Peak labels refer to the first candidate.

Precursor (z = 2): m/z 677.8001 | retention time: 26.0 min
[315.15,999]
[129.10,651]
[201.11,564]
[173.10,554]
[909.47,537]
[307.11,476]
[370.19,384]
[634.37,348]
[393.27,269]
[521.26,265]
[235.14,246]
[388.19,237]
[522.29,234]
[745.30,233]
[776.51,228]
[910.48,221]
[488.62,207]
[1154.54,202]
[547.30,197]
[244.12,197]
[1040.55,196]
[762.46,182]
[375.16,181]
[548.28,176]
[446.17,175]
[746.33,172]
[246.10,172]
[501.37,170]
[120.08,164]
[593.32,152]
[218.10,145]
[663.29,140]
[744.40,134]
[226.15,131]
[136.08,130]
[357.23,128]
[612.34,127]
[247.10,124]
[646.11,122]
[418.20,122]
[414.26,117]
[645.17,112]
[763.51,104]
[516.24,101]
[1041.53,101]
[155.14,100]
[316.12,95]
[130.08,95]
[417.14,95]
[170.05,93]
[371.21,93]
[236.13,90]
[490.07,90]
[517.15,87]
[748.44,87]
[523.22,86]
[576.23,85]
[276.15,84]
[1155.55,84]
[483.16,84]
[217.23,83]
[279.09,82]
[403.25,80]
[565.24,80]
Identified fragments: 375.16 = y3 +KID, 547.30 = y5 +GD, 634.37 = y6 +S, 762.46 = y7 +Q, 909.47 = y8 +F, 1040.55 = y9 +M, 1154.54 = y10 +N, 201.11 = b2 +AE, 315.15 = b3 +N, 446.17 = b4 +M, 593.32 = b5 +F, 357.23 = y3-H2O, 744.40 = y7-H2O, 576.23 = b5-NH3, 173.10 = a2, 418.20 = a4, 565.24 = a5, 120.08 = imm(F), 763.51 = y7 isotope, 910.48 = y8 isotope, 1041.53 = y9 isotope, 1155.55 = y10 isotope
ID: AENMFQSGDKID, almost certain
Molecular formula: C56H87N15O22S | Precursor mass error: -1.1 ppm | Backbone bonds with an ion: 7 of 11 | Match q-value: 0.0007 | Neutral mass: 1353.586 Da | Cleavage: one end was not made by the enzyme | Stretches of unproven order: A1-E2, G8-D9, K10-D12

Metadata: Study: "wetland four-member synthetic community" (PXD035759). Recorded for this sample: organism: Ruminiclostridium cellulolyticum + Desulfovibrio vulgaris + Methanospirillum hungatei + Methanosaeta concilii; strain: H10 + Hildenborough + JF-1 + GP6; material: cells (quad-culture cell pellet); medium: modified VM medium with 10 g/L cellulose. Cleavage enzyme: trypsin. Peptides were fragmented with HCD and the spectra were recorded on LTQ Orbitrap Elite. MS2 resolution: low (0.5 m/z tolerance).